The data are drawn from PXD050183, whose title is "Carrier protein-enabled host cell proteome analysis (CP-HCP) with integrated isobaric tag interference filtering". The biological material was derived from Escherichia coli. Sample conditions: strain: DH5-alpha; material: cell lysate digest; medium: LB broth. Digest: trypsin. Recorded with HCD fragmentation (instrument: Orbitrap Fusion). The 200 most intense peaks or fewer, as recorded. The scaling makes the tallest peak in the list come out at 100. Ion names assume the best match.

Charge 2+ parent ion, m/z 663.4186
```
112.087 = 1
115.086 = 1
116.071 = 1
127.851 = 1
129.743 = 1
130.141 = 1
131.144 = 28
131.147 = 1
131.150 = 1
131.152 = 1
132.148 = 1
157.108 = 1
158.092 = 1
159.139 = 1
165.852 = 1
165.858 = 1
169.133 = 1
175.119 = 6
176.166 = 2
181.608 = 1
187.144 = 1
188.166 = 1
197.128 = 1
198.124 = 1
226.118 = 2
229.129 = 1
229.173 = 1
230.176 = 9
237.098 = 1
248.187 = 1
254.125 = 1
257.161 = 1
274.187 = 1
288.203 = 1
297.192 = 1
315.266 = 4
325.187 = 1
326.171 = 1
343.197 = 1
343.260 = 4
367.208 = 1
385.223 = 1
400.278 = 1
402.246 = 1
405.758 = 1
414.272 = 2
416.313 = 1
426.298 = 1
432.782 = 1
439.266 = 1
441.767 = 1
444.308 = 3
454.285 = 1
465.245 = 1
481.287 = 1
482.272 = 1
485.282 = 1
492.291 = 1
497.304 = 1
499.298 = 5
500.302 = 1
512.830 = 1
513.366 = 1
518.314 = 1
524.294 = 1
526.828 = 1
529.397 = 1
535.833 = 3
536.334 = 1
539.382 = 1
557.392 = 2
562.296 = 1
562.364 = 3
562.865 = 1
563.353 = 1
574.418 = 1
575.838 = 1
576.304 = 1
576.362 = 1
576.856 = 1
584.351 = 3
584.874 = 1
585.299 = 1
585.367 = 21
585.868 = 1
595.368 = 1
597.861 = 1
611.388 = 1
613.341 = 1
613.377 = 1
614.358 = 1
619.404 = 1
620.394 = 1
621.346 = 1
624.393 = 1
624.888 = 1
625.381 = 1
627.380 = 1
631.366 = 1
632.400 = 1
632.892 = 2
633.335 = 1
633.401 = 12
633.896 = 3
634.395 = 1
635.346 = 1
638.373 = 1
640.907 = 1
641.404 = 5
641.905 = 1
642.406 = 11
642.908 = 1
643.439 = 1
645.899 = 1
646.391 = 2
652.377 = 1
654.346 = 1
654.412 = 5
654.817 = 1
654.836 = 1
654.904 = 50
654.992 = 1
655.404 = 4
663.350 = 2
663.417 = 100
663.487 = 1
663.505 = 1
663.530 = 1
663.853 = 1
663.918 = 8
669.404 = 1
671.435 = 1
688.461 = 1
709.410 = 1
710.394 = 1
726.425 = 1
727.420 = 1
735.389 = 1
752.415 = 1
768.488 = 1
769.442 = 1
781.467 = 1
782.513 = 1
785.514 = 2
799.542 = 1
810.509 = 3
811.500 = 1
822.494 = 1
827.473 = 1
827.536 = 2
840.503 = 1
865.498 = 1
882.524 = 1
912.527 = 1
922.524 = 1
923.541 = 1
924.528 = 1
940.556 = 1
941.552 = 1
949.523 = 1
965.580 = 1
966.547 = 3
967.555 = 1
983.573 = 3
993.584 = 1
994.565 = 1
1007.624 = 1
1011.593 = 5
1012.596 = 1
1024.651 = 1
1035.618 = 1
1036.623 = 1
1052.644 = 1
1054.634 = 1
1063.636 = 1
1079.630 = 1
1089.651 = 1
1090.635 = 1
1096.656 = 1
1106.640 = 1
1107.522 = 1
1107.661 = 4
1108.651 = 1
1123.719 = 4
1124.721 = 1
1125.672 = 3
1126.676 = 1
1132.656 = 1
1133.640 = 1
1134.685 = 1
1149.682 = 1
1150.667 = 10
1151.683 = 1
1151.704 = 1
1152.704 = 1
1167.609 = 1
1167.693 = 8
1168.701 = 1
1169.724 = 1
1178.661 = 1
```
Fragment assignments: y1+ = 175.119; y2+ = 274.187; y3+ = 402.246; y4+ = 499.298; y6+ = 769.442; y6++ = 385.223; y7+ = 882.524; y7++ = 441.767; y8+ = 983.573; y8++ = 492.291; b1+ = 343.260; b2+ = 444.308; b3+ = 557.392; b4+ = 671.435; b5+ = 827.536; b5++ = 414.272; b7+ = 1052.644; b7++ = 526.828; b8+ = 1151.704; b8++ = 576.362; y1-H2O+ = 157.108; y1-NH3+ = 158.092; y2-NH3+ = 257.161; y4-H2O+ = 481.287; y4-NH3+ = 482.272; y5-NH3+ = 638.373; y6-NH3+ = 752.415; y7-NH3+ = 865.498; y8-H2O+ = 965.580; y8-NH3+ = 966.547; b2-H2O+ = 426.298; b3-H2O+ = 539.382; b5-NH3+ = 810.509; b5-NH3++ = 405.758; b6-NH3++ = 454.285; b7-NH3+ = 1035.618; b7-NH3++ = 518.314; b8-NH3+ = 1134.685; a1+ = 315.266; a2+ = 416.313; a3+ = 529.397; a4+ = 643.439; a5+ = 799.542; a7+ = 1024.651; a8+ = 1123.719; p-H2O++ = 654.412; p-NH3++ = 654.904; p++ = 663.417; internal PQ-CO = 198.124; internal PQ = 226.118; internal PQV = 325.187; internal TINR = 485.282; Imm-R-NH3 = 112.087; tag reporter = 130.141; tag reporter = 131.144; tag reporter = 131.147; tag reporter = 131.150; y4+ 13C = 500.302; p-NH3++ 13C = 655.404; y8-NH3+ 13C = 967.555; b7-NH3+ 13C = 1036.623; a8+ 13C = 1124.721; b8+ 13C = 1152.704
Candidates:
- (tmt)-ITINRPQVR, probability 99%
Modifications: a TMT 6/10/11-plex tag on the N-terminus
Chemical formula: C55[13C]4H105N18[15N]O15
Intensity explained: 60%
Observed mass: 1324.823 Da